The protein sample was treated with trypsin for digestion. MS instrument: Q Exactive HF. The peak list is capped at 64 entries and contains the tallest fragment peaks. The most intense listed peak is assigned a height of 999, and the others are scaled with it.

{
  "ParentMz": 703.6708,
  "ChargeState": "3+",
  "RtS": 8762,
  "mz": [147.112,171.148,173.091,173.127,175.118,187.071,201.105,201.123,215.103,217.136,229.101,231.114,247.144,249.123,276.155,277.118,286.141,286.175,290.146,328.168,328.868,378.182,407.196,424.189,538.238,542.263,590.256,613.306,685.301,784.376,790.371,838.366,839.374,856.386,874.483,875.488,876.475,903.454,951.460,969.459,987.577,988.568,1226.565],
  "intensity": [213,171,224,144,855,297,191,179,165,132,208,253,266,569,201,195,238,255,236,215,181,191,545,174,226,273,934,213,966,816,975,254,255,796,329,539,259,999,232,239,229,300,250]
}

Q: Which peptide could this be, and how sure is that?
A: EFLHVDDLADAVVFMMEK (99%)

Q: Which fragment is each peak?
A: {"147.112": "y1", "249.123": "a2", "276.155": "y2", "277.118": "b2", "286.141": "DAV internal", "378.182": "VFM internal", "407.196": "y3", "538.238": "y4", "685.301": "y5", "784.376": "y6", "838.366": "b7-H2O", "839.374": "b7-H2O isotope", "856.386": "b7", "951.460": "b8-H2O", "969.459": "b8", "1226.565": "b11"}